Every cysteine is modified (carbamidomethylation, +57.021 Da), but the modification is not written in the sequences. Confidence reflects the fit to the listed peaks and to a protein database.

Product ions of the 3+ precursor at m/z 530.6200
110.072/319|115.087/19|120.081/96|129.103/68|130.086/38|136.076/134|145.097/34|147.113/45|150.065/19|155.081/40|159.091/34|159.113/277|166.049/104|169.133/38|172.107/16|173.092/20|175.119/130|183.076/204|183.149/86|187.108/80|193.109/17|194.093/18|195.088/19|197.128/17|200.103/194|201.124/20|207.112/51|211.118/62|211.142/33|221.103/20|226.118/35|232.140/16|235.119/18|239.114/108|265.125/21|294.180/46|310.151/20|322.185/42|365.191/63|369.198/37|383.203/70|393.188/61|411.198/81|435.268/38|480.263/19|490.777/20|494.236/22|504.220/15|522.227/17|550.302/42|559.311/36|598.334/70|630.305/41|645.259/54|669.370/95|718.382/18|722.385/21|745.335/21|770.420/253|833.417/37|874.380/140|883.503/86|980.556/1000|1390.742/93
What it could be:
  AQTATHPLTAYLFR: confident
Molecular formula: C73H112N20O20; Error: +1.3 ppm; Backbone bonds with an ion: 10 of 13; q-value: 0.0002; Protein match: Orotidine 5'-phosphate decarboxylase (BJF96_g406, A0A2J8CIQ9); Protein's organism: Verticillium dahliae; Residues whose order the peaks leave open: A1-Q2, T3-T5
Annotation: imm H 110.072 | imm F 120.081 | imm Y 136.076 | TA-CO internal 145.097 | TA-H2O internal 155.081 | a2 172.107 | TA internal 173.092 | y1 175.119 | b2-NH3 183.076 | PL-CO internal 183.149 | b2 200.103 | TH-CO internal 211.118 | PL internal 211.142 | TH-H2O internal 221.103 | HP internal 235.119 | TH internal 239.114 | ATH internal 310.151 | y2 322.185 | TATH internal 411.198 | y3 435.268 | y8++ 490.777 | y9-H2O++ 550.302 | y9++ 559.311 | y4 598.334 | y5 669.370 | y6 770.420 | y7 883.503 | y8 980.556 | y12 1390.742

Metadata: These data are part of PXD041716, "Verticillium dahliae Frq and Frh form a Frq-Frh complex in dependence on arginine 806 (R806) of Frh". Origin (species): Verticillium dahliae JR2. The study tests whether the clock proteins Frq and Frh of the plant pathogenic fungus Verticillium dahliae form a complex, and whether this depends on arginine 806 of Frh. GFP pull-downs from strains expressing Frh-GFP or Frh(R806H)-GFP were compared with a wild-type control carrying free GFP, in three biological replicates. Sample details: strain: JR2; material: mycelium; medium: simulated xylem medium; time: 2 days; extract: GFP pull-down eluate. Proteins were digested with trypsin. The measurements were made on Q Exactive HF. The peak lists were processed by MaxQuant, which moves fragments of known charge to their 1+ m/z.